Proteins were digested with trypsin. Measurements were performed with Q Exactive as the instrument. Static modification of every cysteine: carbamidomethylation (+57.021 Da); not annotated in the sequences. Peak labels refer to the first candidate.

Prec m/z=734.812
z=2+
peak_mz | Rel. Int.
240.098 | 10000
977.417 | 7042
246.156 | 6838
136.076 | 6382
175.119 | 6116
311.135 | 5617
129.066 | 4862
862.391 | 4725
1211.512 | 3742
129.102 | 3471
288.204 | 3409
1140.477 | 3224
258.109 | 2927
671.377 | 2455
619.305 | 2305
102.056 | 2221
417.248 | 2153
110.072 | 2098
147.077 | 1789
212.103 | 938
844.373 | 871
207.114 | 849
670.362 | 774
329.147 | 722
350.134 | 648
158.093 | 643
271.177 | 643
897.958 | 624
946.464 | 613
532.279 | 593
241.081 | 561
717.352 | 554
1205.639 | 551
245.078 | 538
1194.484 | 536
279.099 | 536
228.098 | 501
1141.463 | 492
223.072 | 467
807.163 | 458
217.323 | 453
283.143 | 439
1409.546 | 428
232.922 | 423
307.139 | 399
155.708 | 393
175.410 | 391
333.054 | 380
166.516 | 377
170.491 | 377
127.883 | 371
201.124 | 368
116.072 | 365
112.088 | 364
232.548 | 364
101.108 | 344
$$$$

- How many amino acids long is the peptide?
  The peptide is 12 residues long.

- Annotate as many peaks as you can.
  175.119 y1 +R, 288.204 y2 +I, 417.248 y3 +E, 532.279 y4 +D, 619.305 y5 +S, 862.391 y7 +EN, 977.417 y8 +D, 1140.477 y9 +Y, 1211.512 y10 +A, 258.109 b2 +EQ, 329.147 b3 +A, 158.093 y1-NH3, 271.177 y2-NH3, 844.373 y7-H2O, 1194.484 y10-NH3, 240.098 b2-H2O, 241.081 b2-NH3, 311.135 b3-H2O, 102.056 a1, 245.078 int. DE, 279.099 int. YD, 350.134 int. AYD, 112.088 imm R-NH3, 136.076 imm Y

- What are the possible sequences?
  EQAYDENSDEIR, probability 0.99

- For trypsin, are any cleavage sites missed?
  Count: 0.

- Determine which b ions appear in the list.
  b2 and b3.

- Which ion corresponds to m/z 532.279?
  For m/z 532.279, the assignment is y4: the last 4 residues (DEIR), charge 1+.

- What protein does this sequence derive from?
  Dolichyl-phosphate-mannose--protein mannosyltransferase (NCU01648, Q1K4Z4), residues 400 to 411.